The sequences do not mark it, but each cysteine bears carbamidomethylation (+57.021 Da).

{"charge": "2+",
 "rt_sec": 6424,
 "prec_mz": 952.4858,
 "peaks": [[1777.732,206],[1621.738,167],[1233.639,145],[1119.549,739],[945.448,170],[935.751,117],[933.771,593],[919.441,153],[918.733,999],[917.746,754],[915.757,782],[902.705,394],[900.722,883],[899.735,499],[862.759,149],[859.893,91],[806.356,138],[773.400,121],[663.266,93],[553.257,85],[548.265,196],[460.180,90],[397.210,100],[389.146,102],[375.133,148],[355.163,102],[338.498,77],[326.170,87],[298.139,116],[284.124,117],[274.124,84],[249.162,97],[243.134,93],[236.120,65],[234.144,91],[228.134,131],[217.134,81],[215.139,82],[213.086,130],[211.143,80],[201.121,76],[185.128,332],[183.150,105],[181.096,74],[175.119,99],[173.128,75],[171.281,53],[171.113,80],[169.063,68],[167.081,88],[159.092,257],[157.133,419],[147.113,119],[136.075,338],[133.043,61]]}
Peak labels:
147.113,y1 +K
234.144,y2 +S
548.265,y5 +NAE
806.356,y7 +EE
919.441,y8 +I
1119.549,y10 +SI
185.128,b2 +AI
157.133,a2
133.043,Imm-C(cam)
Proposed sequence: AIVDCIISIIEENAESK
Match probability: 0.90
Molecular formula: C81H138N20O30S
Theoretical neutral mass: 1902.9608 Da
Mass error: -2.0 ppm
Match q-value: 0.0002
Measured neutral mass: 1902.957 Da

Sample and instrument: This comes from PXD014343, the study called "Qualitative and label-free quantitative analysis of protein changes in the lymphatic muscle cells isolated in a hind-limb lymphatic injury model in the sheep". In terms of species, the sample is from Ovis aries. The digestion used trypsin. Acquisition instrument: Q Exactive.